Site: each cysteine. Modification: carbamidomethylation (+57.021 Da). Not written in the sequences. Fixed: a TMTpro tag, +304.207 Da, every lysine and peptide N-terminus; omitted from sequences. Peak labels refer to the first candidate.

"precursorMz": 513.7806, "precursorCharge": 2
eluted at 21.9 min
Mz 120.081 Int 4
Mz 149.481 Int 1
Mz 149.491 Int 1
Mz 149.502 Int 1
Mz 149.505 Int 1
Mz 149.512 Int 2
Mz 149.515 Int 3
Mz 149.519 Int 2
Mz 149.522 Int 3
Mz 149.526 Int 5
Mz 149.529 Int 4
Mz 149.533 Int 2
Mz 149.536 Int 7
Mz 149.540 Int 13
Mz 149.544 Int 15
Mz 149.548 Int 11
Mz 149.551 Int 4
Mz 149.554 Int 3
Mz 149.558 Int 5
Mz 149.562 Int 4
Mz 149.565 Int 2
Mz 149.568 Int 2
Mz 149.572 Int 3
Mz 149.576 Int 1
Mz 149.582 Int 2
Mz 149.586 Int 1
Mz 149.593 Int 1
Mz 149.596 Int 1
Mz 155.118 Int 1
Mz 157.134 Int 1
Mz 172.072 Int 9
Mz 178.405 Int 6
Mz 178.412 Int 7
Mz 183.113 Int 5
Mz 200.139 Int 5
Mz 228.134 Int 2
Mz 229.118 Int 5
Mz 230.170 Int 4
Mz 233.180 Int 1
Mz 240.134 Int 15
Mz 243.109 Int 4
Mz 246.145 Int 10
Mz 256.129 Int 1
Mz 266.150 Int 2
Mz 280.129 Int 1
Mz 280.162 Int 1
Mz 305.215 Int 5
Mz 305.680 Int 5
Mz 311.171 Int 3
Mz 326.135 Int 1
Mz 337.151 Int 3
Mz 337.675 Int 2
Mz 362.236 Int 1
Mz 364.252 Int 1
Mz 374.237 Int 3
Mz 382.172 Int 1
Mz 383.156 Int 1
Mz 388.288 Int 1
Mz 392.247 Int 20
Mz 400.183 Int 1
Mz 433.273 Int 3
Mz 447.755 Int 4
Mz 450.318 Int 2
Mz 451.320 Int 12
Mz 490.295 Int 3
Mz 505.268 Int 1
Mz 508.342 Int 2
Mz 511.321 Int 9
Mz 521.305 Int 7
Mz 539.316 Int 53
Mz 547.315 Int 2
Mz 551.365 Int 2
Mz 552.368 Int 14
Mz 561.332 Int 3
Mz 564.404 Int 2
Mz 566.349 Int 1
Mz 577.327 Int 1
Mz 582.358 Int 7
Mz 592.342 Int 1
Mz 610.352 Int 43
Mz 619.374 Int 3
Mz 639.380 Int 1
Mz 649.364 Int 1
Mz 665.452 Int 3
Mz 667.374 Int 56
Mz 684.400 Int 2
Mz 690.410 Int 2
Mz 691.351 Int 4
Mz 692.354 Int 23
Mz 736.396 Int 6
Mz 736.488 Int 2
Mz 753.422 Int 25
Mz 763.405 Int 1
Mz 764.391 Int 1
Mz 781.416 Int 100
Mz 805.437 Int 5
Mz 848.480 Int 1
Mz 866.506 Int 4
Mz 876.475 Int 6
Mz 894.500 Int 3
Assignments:
| m/z | ion |
|---|---|
| 246.15 | y2 +LN |
| 392.25 | b1 +S |
| 539.32 | b2 +F |
| 610.35 | b3 +A |
| 667.37 | b4 +G |
| 781.42 | b5 +N |
| 894.50 | b6 +L |
| 228.13 | y2-18 |
| 229.12 | y2-17 |
| 400.18 | y4-17 |
| 521.31 | b2-18 |
| 592.34 | b3-18 |
| 649.36 | b4-18 |
| 763.41 | b5-18 |
| 764.39 | b5-17 |
| 364.25 | a1 |
| 511.32 | a2 |
| 582.36 | a3 |
| 639.38 | a4 |
| 753.42 | a5 |
| 866.51 | a6 |
| 505.27 | prec-17^2+ |
| 172.07 | internal GN |
| 243.11 | internal AGN |
| 120.08 | imm. F |
| 305.22 | whole tag |
ID: SFAGNLN
Est. probability: 99%
Molecular formula: C39[13C]7H72N10[15N]2O14 | Theoretical neutral mass: 1025.5466 Da | Share of listed intensity explained: 57% | Neutral mass: 1025.547 Da | Stretches of unproven order: none

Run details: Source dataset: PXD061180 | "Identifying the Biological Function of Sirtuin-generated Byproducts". The sample was taken from Homo sapiens. The sample: strain: HCT116; material: cell lysate; extract: soluble fraction after 48-58 °C heat gradient; multiplexed treatments: water control, O-acetyl-ADP-ribose, ADP-ribose, nicotinamide, NAD, AMP (1 mM each). Proteolysis was carried out with trypsin. Measured on Orbitrap Fusion Lumos (HCD).